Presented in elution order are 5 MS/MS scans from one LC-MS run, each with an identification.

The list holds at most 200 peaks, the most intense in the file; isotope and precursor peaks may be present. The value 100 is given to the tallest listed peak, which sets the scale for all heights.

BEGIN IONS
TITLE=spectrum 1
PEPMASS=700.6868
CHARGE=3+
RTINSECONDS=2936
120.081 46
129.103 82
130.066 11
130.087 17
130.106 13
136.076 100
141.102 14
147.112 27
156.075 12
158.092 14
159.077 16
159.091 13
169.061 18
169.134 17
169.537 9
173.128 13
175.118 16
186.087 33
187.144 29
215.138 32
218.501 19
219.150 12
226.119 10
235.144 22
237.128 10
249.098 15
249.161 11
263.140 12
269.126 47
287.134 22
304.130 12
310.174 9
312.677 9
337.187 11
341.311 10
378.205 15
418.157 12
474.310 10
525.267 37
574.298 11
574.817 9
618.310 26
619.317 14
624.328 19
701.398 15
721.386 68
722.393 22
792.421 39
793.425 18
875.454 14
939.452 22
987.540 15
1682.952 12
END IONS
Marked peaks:
* 147.112 = y1
* 310.174 = y2
* 525.267 = y5
* 263.140 = y5++
* 624.328 = y6
* 312.677 = y6++
* 721.386 = y7
* 792.421 = y8
* 939.452 = y9
* 186.087 = b2
* 287.134 = b3
* 129.103 = y1-H2O
* 130.087 = y1-NH3
* 875.454 = y9-CH4SO
* 169.061 = b2-NH3
* 269.126 = b3-H2O
* 158.092 = a2
* 159.077 = int. GT
* 187.144 = int. TL-CO
* 215.138 = int. TL
* 136.076 = imm. Y
* 130.106 = y1-H2O isotope
* 722.393 = y7 isotope
* 793.425 = y8 isotope
Rank 1: GQTLYVGTNGGLM(ox)APVGGTYK, probability 0.90
Share of listed intensity explained: 63%; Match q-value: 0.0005; Neutral mass: 2099.039 Da; Order taken from the database: G1-Q2, L4-L12, G17-T19

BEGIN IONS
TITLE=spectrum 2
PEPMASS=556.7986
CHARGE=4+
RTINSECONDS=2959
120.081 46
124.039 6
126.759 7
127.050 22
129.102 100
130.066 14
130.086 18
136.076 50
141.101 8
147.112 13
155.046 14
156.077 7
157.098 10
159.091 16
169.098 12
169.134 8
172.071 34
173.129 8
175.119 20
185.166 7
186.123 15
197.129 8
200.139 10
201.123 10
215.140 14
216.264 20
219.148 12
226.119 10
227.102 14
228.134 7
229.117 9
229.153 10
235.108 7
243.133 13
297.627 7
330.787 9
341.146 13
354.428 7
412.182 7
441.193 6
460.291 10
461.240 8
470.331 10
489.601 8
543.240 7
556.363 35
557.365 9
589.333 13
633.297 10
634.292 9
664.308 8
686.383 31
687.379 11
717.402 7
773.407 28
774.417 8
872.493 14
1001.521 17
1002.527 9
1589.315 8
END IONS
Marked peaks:
* 147.112 = y1
* 460.291 = y4
* 589.333 = y5
* 686.383 = y6
* 773.407 = y7
* 872.493 = y8
* 1001.521 = y9
* 172.071 = b2
* 129.102 = y1-H2O
* 130.086 = y1-NH3
* 155.046 = b2-NH3
* 341.146 = int. PEN
* 412.182 = int. PENA
* 159.091 = imm. W
* 774.417 = y7 isotope
* 1002.527 = y9 isotope
Rank 1: GNVGKPWGSNIIEVSPENAKK, probability 0.90
Share of listed intensity explained: 39%; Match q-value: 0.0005; Neutral mass: 2223.165 Da; Order taken from the database: G1-N2, V3-I12, N18-K20

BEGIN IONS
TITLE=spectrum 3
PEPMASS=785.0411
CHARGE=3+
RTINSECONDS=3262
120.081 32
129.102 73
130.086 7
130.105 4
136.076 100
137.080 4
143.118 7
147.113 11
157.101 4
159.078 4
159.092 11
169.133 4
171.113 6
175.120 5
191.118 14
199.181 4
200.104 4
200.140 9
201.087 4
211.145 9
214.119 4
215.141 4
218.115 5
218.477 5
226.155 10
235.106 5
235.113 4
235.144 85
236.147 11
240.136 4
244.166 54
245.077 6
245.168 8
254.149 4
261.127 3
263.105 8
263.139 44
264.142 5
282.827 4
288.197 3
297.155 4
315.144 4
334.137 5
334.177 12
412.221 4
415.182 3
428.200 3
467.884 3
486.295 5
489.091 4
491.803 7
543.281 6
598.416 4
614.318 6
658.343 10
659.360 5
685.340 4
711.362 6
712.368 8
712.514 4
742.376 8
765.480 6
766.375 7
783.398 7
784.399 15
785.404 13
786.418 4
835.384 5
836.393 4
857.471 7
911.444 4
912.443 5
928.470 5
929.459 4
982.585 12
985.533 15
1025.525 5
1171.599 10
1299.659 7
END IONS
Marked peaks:
* 147.113 = y1
* 244.166 = y2
* 486.295 = y4
* 658.343 = y6
* 857.471 = y8
* 985.533 = y10
* 1171.599 = y11
* 1299.659 = y13
* 263.139 = b2
* 334.177 = b3
* 129.102 = y1-H2O
* 130.086 = y1-NH3
* 226.155 = y2-H2O
* 235.144 = a2
* 143.118 = int. VA-CO
* 171.113 = int. VA
* 200.104 = int. GAA
* 200.140 = int. AK
* 211.145 = int. LP
* 235.106 = int. FD-CO
* 245.077 = int. DE
* 263.105 = int. FD
* 315.144 = int. GAW
* 334.137 = int. AFD
* 415.182 = int. GDEL
* 120.081 = imm. F
* 136.076 = imm. Y
* 159.092 = imm. W
* 130.105 = y1-H2O isotope
* 137.080 = imm. Y isotope
* 236.147 = a2 isotope
* 245.168 = y2 isotope
* 264.142 = b2 isotope
Rank 1: YVAFDENSQGAWGAAKGDELPK, probability 0.90
Share of listed intensity explained: 70%; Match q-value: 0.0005; Protein: Allergen Asp f 4 (AFUA_2G03830, O60024); Neutral mass: 2352.101 Da; Order taken from the database: Y1-V2, F4-Q9, G10-A11, G13-A14, A15-K16, G17-D18, E19-L20

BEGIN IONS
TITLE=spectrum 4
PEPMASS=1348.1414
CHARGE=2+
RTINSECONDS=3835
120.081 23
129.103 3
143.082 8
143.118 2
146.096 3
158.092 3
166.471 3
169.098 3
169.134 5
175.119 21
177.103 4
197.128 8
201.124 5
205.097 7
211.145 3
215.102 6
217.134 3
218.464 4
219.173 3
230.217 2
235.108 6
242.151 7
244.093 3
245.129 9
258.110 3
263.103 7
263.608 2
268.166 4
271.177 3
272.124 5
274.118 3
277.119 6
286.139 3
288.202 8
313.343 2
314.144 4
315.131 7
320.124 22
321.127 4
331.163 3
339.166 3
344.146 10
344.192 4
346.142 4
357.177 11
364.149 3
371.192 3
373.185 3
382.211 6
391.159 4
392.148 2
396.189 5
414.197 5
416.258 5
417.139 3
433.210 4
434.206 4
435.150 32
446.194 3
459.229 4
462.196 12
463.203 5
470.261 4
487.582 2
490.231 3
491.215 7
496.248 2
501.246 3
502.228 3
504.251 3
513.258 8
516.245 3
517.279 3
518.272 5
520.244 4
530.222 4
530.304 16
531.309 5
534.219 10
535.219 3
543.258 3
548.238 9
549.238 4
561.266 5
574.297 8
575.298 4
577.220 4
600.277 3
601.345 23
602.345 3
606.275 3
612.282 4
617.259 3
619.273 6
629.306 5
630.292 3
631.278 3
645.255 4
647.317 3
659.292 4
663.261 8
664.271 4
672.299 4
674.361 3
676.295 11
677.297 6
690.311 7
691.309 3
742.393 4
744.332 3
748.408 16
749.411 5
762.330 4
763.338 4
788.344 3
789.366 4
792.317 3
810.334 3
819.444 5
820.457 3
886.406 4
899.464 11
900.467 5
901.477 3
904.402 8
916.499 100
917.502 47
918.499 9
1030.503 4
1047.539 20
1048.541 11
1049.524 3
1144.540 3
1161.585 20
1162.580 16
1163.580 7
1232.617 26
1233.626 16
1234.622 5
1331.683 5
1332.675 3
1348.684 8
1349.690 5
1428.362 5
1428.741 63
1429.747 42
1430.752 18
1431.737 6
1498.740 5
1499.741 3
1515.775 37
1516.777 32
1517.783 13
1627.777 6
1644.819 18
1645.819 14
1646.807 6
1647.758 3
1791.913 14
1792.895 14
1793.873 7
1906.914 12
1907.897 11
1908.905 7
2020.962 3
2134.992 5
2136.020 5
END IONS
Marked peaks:
* 175.119 = y1
* 288.202 = y2
* 416.258 = y3
* 530.304 = y4
* 601.345 = y5
* 748.408 = y6
* 819.444 = y7
* 916.499 = y8
* 1047.539 = y9
* 1161.585 = y10
* 1232.617 = y11
* 1331.683 = y12
* 1428.741 = y13
* 1515.775 = y14
* 1644.819 = y15
* 1906.914 = y17
* 143.082 = b2
* 242.151 = b3
* 357.177 = b4
* 414.197 = b5
* 561.266 = b6
* 676.295 = b7
* 789.366 = b8
* 904.402 = b9
* 158.092 = y1-NH3
* 271.177 = y2-NH3
* 899.464 = y8-NH3
* 1030.503 = y9-NH3
* 1498.740 = y14-NH3
* 1627.777 = y15-NH3
* 339.166 = b4-H2O
* 396.189 = b5-H2O
* 543.258 = b6-H2O
* 169.098 = int. PA
* 169.134 = int. PV-CO
* 177.103 = int. GF-CO
* 197.128 = int. PV
* 205.097 = int. GF
* 215.102 = int. VD
* 235.108 = int. FD-CO
* 263.103 = int. FD
* 268.166 = int. PVA
* 272.124 = int. VDG
* 277.119 = int. FE
* 286.139 = int. AVD
* 314.144 = int. ANQ
* 320.124 = int. DGF
* 344.146 = int. DLD
* 346.142 = int. FES-H2O
* 364.149 = int. FES
* 382.211 = int. PVAN
* 433.210 = int. GFDL
* 435.150 = int. DGFD
* 491.215 = int. FDLD
* 501.246 = int. PAFAN
* 629.306 = int. PAFANQ
* 120.081 = imm. F
* 321.127 = int. DGF isotope
* 531.309 = y4 isotope
* 602.345 = y5 isotope
* 677.297 = b7 isotope
* 749.411 = y6 isotope
* 900.467 = y8-NH3 isotope
* 901.477 = y8-NH3 2nd isotope
* 917.502 = y8 isotope
* 918.499 = y8 2nd isotope
* 1048.541 = y9 isotope
* 1162.580 = y10 isotope
* 1163.580 = y10 2nd isotope
* 1233.626 = y11 isotope
* 1234.622 = y11 2nd isotope
* 1332.675 = y12 isotope
* 1429.747 = y13 isotope
* 1430.752 = y13 2nd isotope
* 1499.741 = y14-NH3 isotope
* 1516.777 = y14 isotope
* 1517.783 = y14 2nd isotope
* 1645.819 = y15 isotope
Rank 1: AAVDGFDLDFESPVANMPAFANQLR, probability 0.99
Share of listed intensity explained: 71%; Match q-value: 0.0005; Protein: chitinase (AFUA_7G05140, Q4WGI4); Neutral mass: 2694.268 Da; Order taken from the database: none

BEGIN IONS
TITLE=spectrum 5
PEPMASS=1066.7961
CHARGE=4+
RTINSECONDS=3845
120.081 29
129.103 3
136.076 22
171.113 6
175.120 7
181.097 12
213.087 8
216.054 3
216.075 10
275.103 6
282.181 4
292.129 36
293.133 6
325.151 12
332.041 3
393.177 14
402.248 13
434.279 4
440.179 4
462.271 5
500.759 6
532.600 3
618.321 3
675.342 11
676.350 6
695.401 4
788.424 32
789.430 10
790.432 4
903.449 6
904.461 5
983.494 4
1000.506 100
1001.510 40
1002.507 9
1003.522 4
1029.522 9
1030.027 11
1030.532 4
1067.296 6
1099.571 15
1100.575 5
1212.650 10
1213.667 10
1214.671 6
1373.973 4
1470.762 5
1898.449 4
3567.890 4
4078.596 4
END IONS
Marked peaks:
* 175.120 = y1
* 402.248 = y3
* 618.321 = y5
* 675.342 = y6
* 788.424 = y7
* 903.449 = y8
* 1000.506 = y9
* 500.759 = y9++
* 1099.571 = y10
* 1212.650 = y11
* 292.129 = b2
* 393.177 = b3
* 983.494 = y9-NH3
* 275.103 = b2-NH3
* 171.113 = int. LG
* 213.087 = int. DP
* 462.271 = int. PPGPL
* 120.081 = imm. F
* 136.076 = imm. Y
* 293.133 = b2 isotope
* 676.350 = y6 isotope
* 789.430 = y7 isotope
* 790.432 = y7 2nd isotope
* 1001.510 = y9 isotope
* 1002.507 = y9 2nd isotope
* 1100.575 = y10 isotope
Rank 1: YQTPPGPLPQQDSSHPHQIILDPTGSFILVPDLGTDQVR, probability 0.90
Share of listed intensity explained: 76%; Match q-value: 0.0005; Neutral mass: 4263.155 Da; Order taken from the database: Y1-Q2, P4-I28, T35-D36, Q37-V38

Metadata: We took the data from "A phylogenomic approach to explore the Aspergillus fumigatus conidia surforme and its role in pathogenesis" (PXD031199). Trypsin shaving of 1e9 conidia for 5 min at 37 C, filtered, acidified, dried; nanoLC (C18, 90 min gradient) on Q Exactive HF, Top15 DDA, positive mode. Conditions of this sample: material: conidial surface peptides (trypsin shaving); medium: potato dextrose agar. Protease for the digest: trypsin. Instrument = Q Exactive HF.